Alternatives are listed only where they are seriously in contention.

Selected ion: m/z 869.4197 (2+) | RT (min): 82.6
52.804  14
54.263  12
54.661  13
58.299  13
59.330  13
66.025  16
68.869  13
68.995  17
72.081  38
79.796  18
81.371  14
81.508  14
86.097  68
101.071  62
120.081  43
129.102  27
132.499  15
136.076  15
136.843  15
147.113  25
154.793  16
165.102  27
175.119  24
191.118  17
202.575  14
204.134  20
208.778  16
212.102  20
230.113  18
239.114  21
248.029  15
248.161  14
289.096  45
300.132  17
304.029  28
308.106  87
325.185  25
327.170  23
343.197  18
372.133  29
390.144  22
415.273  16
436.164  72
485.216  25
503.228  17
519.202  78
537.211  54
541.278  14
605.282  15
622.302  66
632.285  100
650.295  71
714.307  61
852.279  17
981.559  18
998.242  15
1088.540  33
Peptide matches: {"FC[+57.0215]QTLPAPTSEIMSR": 0.90}
Mass error: +1.3 ppm | Matched intensity: 53% | Bonds covered: 5 of 14 | Taxon: Cryptococcus neoformans | Observed mass: 1736.825 Da
Peaks accounted for:
52.804  14 "n/a"
54.263  12 "n/a"
54.661  13 "n/a"
58.299  13 "n/a"
59.330  13 "n/a"
66.025  16 "n/a"
68.869  13 "n/a"
68.995  17 "n/a"
72.081  38 "n/a"
79.796  18 "n/a"
81.371  14 "n/a"
81.508  14 "n/a"
86.097  68 "immonium L/I"
101.071  62 "immonium Q"
120.081  43 "immonium F"
129.102  27 "n/a"
132.499  15 "n/a"
136.076  15 "n/a"
136.843  15 "n/a"
147.113  25 "n/a"
154.793  16 "n/a"
165.102  27 "n/a"
175.119  24 "y1"
191.118  17 "n/a"
202.575  14 "n/a"
204.134  20 "n/a"
208.778  16 "n/a"
212.102  20 "n/a"
230.113  18 "n/a"
239.114  21 "n/a"
248.029  15 "n/a"
248.161  14 "n/a"
289.096  45 "n/a"
300.132  17 "n/a"
304.029  28 "n/a"
308.106  87 "b2"
325.185  25 "QTL-H2O internal"
327.170  23 "n/a"
343.197  18 "QTL internal"
372.133  29 "C[+57.0215]QT-H2O internal"
390.144  22 "C[+57.0215]QT internal"
415.273  16 "n/a"
436.164  72 "b3"
485.216  25 "n/a"
503.228  17 "C[+57.0215]QTL internal"
519.202  78 "b4-H2O"
537.211  54 "b4"
541.278  14 "n/a"
605.282  15 "n/a"
622.302  66 "a5"
632.285  100 "b5-H2O"
650.295  71 "b5"
714.307  61 "n/a"
852.279  17 "n/a"
981.559  18 "n/a"
998.242  15 "n/a"
1088.540  33 "y10"

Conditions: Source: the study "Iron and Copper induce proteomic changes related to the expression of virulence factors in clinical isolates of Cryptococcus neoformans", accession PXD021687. Sample from Cryptococcus neoformans VNI. Sample details: strain: clinical isolate 2807 (VNI); material: cytoplasmic protein extract of yeast cells; medium: minimal medium. Protein cleavage by trypsin. Note that the instrument was Q Exactive HF.